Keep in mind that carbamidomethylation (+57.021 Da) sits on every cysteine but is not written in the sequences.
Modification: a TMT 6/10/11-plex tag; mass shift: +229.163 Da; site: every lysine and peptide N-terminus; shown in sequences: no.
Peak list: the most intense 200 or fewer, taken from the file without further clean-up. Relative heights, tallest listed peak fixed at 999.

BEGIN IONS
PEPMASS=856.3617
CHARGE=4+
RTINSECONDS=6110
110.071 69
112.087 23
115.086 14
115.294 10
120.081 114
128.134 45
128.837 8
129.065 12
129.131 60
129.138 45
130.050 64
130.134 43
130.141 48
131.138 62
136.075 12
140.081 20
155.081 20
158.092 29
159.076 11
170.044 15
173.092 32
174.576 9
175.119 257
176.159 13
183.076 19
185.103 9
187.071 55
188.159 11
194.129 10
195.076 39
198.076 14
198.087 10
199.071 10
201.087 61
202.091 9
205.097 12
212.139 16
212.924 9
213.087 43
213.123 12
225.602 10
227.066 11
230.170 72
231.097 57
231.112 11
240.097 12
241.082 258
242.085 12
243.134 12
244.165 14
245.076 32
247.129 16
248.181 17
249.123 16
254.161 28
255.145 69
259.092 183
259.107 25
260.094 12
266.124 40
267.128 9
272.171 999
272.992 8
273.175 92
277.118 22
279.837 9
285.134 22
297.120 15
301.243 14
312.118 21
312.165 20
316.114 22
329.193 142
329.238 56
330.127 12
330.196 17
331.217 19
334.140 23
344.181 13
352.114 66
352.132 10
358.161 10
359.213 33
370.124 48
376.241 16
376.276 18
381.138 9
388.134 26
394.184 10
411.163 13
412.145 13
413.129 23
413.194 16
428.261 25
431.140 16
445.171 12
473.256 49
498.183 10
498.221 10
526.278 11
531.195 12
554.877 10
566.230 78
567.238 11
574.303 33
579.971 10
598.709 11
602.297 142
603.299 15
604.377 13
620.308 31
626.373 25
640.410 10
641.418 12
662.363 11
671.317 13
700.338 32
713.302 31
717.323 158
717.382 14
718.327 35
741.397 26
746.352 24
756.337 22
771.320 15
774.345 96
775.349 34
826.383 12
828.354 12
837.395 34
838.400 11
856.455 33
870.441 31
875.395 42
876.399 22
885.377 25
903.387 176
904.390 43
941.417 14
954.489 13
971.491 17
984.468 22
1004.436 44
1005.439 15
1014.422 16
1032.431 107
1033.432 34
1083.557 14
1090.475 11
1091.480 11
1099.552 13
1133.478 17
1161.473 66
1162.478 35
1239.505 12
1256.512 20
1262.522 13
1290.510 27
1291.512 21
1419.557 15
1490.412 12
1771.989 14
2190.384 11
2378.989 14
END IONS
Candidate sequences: {"ENEN[+0.9840]GEEEEEEAEFGEEDLFHQQGDPR": 0.99}
Mods: deamidation on N4
Chemical formula: C139[13C]4H205N36[15N]O61
Calculated monoisotopic mass: 3421.4181 Da
Share of listed intensity explained: 75%
Bonds covered: 16 of 26
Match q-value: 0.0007
Protein: Lamin-B2 (LMNB2, Q03252)
Location: 585-611
Protein's organism: Homo sapiens
Observed mass: 3421.418 Da
Peak assignments: 110.07 imm(H) | 112.09 imm(R-NH3) | 120.08 imm(F) | 128.13 tag reporter | 129.13 tag reporter | 129.14 tag reporter | 130.13 tag reporter | 130.14 tag reporter | 131.14 tag reporter | 158.09 y1-NH3 | 159.08 internal GE-CO | 173.09 internal EA-CO | 175.12 y1 | 183.08 internal EA-H2O | 187.07 internal GE | 201.09 internal EA | 202.09 internal EA iso1 | 205.10 internal FG | 213.09 internal DP | 227.07 internal EN[+0.9840]-H2O | 230.17 intact tag | 231.10 internal EE-CO | 241.08 internal EE-H2O | 242.09 internal EE-H2O iso1 | 245.08 internal EN[+0.9840] | 249.12 internal EF-CO | 254.16 y2-H2O | 255.15 y2-NH3 | 259.09 internal EE | 259.11 internal EF-H2O | 260.09 internal EE iso1 | 266.12 internal HQ | 267.13 internal HQ iso1 | 272.17 y2 | 273.18 y2 iso1 | 277.12 internal EF | 285.13 internal FH | 312.12 internal EEA-H2O | 316.11 internal GEE | 330.13 internal EEA | 331.22 a1 | 334.14 internal EFG | 358.16 internal EDL | 359.21 b1 | 370.12 internal EEE-H2O | 388.13 internal EEE | 394.18 internal HQQ | 413.19 internal FHQ | 431.14 internal EN[+0.9840]GE | 473.26 b2 | 526.28 internal LFHQ | 574.30 a3 | 602.30 b3 | 603.30 b3 iso1 | 671.32 y11^2 | 700.34 y6 | 717.32 b4 | 718.33 b4 iso1 | 746.35 a5 | 756.34 b5-H2O | 774.35 b5 | 775.35 b5 iso1 | 837.40 y7 | 838.40 y7 iso1 | 875.40 a6 | 876.40 a6 iso1 | 885.38 b6-H2O | 903.39 b6 | 904.39 b6 iso1 | 984.47 y8 | 1004.44 a7 | 1005.44 a7 iso1 | 1014.42 b7-H2O | 1032.43 b7 | 1033.43 b7 iso1 | 1133.48 a8 | 1161.47 b8 | 1162.48 b8 iso1 | 1262.52 a9 | 1290.51 b9 | 1291.51 b9 iso1 | 1419.56 b10

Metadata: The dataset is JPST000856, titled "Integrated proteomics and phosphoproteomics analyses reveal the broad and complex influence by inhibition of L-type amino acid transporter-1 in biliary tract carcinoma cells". Sample: Homo sapiens. Recorded for this sample: strain: KKU-213; material: biliary tract cancer cells; extract: whole proteome. Enzyme: trypsin. The experiment used Q Exactive as its mass spectrometer.